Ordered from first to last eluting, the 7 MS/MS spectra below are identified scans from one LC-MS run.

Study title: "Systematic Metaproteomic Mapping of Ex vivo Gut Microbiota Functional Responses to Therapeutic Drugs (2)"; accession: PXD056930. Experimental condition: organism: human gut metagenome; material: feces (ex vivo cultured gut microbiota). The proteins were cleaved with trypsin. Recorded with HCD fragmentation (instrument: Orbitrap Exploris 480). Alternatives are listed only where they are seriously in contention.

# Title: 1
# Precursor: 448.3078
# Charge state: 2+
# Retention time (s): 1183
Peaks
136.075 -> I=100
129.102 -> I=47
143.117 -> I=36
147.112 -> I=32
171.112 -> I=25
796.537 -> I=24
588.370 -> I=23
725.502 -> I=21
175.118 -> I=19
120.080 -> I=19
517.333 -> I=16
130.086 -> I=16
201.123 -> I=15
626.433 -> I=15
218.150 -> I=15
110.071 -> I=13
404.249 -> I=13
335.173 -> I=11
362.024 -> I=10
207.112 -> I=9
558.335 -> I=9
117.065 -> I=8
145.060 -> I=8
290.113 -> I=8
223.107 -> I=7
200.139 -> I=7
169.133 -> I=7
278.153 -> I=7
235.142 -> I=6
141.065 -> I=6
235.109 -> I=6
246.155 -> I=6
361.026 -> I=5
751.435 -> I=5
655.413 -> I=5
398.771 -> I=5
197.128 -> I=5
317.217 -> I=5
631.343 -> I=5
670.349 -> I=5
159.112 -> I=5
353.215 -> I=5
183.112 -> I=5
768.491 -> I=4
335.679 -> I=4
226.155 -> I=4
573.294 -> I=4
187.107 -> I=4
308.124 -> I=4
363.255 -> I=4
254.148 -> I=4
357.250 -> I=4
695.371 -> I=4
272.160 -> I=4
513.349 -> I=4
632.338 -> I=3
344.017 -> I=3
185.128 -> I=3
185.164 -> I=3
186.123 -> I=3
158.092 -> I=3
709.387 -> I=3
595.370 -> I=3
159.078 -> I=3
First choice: VAVLRPLK
Estimated probability: 99%
Precursor mass error: -0.5 ppm
Explained intensity: 33%
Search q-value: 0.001
Fragment annotation: 129.10 y1-H2O | 130.09 y1-NH3 | 143.12 a2 | 147.11 y1 | 171.11 b2 | 357.25 y3 | 363.26 y6²⁺ | 398.77 y7²⁺ | 513.35 y4 | 626.43 y5 | 725.50 y6 | 796.54 y7
Likely co-fragmented peptide: GSYAISVAK (2+, m/z 448.25): 145.06 b2 | 218.15 y2 | 308.12 b3 | 317.22 y3 | 404.25 y4 | 517.33 y5 | 588.37 y6 | 751.44 y7

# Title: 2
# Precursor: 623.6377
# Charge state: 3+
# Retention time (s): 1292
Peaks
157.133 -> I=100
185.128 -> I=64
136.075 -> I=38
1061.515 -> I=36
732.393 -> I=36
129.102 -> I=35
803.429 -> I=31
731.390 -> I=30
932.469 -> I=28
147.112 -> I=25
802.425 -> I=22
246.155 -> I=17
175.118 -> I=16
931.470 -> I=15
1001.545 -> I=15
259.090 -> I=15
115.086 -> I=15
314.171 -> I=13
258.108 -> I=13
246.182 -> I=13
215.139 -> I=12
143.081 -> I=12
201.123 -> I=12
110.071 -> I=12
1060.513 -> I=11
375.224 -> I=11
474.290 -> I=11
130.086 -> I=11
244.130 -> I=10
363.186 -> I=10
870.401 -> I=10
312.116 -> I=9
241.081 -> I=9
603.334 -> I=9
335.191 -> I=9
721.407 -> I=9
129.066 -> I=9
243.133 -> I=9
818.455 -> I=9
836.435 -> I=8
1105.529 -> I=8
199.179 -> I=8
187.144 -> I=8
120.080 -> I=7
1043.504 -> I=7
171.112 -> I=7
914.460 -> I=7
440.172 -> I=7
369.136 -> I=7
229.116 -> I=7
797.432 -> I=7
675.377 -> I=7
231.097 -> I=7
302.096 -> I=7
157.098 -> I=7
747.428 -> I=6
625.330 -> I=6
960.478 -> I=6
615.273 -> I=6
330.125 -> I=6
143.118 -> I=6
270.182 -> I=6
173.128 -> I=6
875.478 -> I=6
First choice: LGDRENANYDSSLVSTK
Estimated probability: 90%
Precursor mass error: +0.0 ppm
Explained intensity: 17%
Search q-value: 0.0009
Fragment annotation: 129.10 y1-H2O | 130.09 y1-NH3 | 136.08 immonium Y | 143.12 a2 | 147.11 y1 | 171.11 b2 | 335.19 y3 | 721.41 y7 | 836.44 y8 | 870.40 b8
Likely co-fragmented peptide: ALEEAGAEVEVK (2+, m/z 622.82): 185.13 b2 | 246.18 y2 | 314.17 b3 | 375.22 y3 | 474.29 y4 | 603.33 y5 | 731.39 y7 | 802.43 y8 | 931.47 y9 | 1060.51 y10

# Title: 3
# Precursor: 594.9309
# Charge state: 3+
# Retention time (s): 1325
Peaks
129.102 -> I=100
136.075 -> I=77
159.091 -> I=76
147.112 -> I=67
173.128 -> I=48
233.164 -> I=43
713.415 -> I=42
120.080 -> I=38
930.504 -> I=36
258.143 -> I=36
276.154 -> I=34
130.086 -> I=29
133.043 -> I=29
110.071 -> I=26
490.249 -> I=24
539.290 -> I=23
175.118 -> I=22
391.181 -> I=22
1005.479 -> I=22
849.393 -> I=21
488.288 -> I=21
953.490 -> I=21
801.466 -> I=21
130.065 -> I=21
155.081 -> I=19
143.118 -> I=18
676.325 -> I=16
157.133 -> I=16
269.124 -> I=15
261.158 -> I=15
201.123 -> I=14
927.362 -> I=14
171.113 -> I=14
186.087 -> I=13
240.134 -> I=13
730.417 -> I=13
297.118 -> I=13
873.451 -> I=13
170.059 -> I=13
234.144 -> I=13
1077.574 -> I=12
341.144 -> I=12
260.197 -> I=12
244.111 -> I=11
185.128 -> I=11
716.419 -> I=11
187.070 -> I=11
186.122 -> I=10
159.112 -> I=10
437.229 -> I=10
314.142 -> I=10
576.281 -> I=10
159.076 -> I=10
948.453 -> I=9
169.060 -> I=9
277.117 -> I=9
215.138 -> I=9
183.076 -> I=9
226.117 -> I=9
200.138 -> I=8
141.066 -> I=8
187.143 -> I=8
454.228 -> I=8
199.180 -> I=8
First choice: QAEEKGEGDYWVDEK
Estimated probability: 90%
Precursor mass error: -2.0 ppm
Explained intensity: 37%
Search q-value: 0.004
Fragment annotation: 129.10 y1-H2O | 130.09 y1-NH3 | 136.08 immonium Y | 147.11 y1 | 159.09 immonium W | 183.08 b2-NH3 | 258.14 y2-H2O | 276.15 y2 | 391.18 y3 | 490.25 y4 | 676.33 y5 | 927.36 b9-NH3

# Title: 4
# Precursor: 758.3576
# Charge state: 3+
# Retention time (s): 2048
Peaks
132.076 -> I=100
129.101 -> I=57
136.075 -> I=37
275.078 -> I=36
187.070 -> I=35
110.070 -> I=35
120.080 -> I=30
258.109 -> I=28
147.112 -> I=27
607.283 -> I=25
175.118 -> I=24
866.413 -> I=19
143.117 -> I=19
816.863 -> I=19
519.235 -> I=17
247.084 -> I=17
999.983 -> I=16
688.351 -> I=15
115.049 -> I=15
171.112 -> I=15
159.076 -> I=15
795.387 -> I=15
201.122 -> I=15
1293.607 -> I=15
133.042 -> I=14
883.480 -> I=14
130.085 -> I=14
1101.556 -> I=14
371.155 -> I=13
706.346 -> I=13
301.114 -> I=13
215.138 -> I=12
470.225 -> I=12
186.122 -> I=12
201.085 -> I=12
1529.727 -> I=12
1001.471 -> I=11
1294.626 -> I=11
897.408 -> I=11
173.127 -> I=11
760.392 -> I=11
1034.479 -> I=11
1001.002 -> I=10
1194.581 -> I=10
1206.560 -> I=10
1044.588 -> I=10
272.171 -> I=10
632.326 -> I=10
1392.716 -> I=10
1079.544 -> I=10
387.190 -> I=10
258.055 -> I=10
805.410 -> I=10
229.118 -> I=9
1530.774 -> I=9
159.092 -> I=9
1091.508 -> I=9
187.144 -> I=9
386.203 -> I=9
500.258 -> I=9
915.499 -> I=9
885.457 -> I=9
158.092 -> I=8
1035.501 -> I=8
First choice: NC(+57.02)PSDAVHVVDNVAYIDQEK
Estimated probability: 99%
Precursor mass error: +3.5 ppm
Explained intensity: 40%
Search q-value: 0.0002
Fragment annotation: 110.07 immonium H | 129.10 y1-H2O | 130.09 y1-NH3 | 133.04 immonium C(cam) | 136.08 immonium Y | 147.11 y1 | 247.08 a2 | 258.06 b2-NH3 | 275.08 b2 | 371.16 PSDA internal | 386.20 y3-H2O | 387.19 y3-NH3 | 519.24 y4 | 632.33 y5 | 688.35 y12-NH3²⁺ | 795.39 y6 | 866.41 y7 | 999.98 y18²⁺ | 1079.54 y9 | 1194.58 y10 | 1293.61 y11 | 1392.72 y12 | 1529.73 y13

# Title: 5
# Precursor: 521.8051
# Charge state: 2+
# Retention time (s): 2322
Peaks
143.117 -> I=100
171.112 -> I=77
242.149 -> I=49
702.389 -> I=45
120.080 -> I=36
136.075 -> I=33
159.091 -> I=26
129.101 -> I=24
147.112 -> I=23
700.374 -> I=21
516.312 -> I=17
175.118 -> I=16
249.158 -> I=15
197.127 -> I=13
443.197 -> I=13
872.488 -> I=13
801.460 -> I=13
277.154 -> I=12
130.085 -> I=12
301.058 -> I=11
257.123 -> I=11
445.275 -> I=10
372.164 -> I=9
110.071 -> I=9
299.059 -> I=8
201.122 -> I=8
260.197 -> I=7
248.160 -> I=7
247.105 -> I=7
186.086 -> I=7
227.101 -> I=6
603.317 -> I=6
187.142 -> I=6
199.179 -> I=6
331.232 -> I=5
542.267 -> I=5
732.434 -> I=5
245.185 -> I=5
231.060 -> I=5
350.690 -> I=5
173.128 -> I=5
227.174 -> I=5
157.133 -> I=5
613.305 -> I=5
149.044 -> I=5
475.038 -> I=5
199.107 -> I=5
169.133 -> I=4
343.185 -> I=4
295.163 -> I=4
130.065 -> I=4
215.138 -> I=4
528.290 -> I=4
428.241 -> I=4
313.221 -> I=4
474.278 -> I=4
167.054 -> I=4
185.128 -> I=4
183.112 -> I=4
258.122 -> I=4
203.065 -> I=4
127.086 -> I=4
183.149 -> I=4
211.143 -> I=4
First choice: GLAVWANAIK
Estimated probability: 99%
Precursor mass error: -1.4 ppm
Explained intensity: 58%
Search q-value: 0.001
Fragment annotation: 129.10 y1-H2O | 130.09 y1-NH3 | 143.12 a2 | 147.11 y1 | 157.13 LA-CO internal | 159.09 immonium W | 171.11 b2 | 185.13 LA internal | 186.09 AN internal | 242.15 b3 | 257.12 ANA internal | 258.12 WA internal | 260.20 y2 | 313.22 y3-H2O | 331.23 y3 | 343.19 y6-NH3²⁺ | 372.16 WAN internal | 428.24 y8-NH3²⁺ | 445.28 y4 | 516.31 y5 | 702.39 y6 | 801.46 y7 | 872.49 y8

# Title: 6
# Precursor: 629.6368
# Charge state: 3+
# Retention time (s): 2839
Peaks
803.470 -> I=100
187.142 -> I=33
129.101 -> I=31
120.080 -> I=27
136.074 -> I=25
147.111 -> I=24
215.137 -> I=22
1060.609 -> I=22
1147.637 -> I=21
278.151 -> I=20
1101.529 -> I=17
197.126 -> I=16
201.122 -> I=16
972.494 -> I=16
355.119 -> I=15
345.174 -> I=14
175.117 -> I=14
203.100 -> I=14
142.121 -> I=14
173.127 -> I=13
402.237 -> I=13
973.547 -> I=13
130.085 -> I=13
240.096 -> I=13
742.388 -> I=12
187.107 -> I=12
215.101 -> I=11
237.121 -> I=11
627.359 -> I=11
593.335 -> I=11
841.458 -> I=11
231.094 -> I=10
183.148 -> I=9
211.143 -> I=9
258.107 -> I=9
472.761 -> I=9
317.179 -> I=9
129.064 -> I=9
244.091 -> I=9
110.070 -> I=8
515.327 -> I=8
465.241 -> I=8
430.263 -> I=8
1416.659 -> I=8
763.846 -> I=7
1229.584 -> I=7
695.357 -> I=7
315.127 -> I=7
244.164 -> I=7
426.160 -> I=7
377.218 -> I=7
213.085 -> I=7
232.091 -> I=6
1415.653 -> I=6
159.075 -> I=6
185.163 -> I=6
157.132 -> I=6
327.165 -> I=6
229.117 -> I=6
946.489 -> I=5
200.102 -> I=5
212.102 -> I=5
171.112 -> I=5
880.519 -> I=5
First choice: ITEQDAQEMVDHLVMK
Estimated probability: 99%
Precursor mass error: -1.5 ppm
Explained intensity: 34%
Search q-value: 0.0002
Fragment annotation: 110.07 immonium H | 129.10 y1-H2O | 130.09 y1-NH3 | 147.11 y1 | 187.14 a2 | 197.13 b2-H2O | 215.14 b2 | 278.15 y2 | 315.13 QDA internal | 377.22 y3 | 465.24 VDHL internal | 627.36 y5 | 742.39 y6 | 763.85 y13-NH3²⁺ | 841.46 y7 | 972.49 y8 | 1101.53 y9 | 1229.58 y10 | 1415.65 y12 | 1416.66 y12 13C

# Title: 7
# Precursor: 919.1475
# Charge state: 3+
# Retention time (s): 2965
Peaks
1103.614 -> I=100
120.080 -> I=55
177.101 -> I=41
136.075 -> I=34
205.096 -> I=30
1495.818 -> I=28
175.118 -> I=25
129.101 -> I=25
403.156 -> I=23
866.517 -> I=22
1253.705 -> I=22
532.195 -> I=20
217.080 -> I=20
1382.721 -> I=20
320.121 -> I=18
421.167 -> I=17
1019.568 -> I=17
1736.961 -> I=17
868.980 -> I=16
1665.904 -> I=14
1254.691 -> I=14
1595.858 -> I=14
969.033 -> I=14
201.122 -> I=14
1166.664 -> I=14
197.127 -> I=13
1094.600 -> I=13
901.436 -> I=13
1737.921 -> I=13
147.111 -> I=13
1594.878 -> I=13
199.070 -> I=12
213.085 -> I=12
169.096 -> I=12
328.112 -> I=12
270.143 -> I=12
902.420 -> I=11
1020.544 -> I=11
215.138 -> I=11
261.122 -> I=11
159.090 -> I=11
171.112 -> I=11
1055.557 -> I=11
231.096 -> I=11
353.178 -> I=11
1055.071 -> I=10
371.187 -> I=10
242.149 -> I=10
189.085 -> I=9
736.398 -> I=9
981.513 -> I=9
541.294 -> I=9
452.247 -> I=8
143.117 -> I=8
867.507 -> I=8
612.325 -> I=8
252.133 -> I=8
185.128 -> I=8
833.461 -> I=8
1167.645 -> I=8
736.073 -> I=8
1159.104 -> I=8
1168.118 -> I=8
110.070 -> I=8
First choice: GFDTEPATTVAAVLESGKDHQIVTLR
Estimated probability: 99%
Precursor mass error: +0.7 ppm
Explained intensity: 74%
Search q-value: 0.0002
Fragment annotation: 110.07 immonium H | 120.08 immonium F | 143.12 VA-CO internal | 169.10 PA internal | 171.11 VA internal | 175.12 y1 | 177.10 a2 | 189.09 DT-CO internal | 197.13 TL-H2O internal | 199.07 DT-H2O internal | 201.12 TV internal | 205.10 b2 | 213.09 TE-H2O internal | 215.14 TL internal | 217.08 DT internal | 231.10 TE internal | 242.15 QI internal | 252.13 PAT-H2O internal | 270.14 PAT internal | 320.12 b3 | 371.19 PATT internal | 403.16 b4-H2O | 421.17 b4 | 532.20 b5-H2O | 541.29 PATTVA internal | 833.46 y15²⁺ | 866.52 y7 | 868.98 y16²⁺ | 969.03 y18²⁺ | 1019.57 y19²⁺ | 1055.07 y20²⁺ | 1094.60 y21-H2O²⁺ | 1103.61 y21²⁺ | 1159.10 y22-H2O²⁺ | 1166.66 y10 | 1168.12 y22²⁺ | 1253.71 y11 | 1382.72 y12 | 1495.82 y13 | 1594.88 y14 | 1665.90 y15 | 1736.96 y16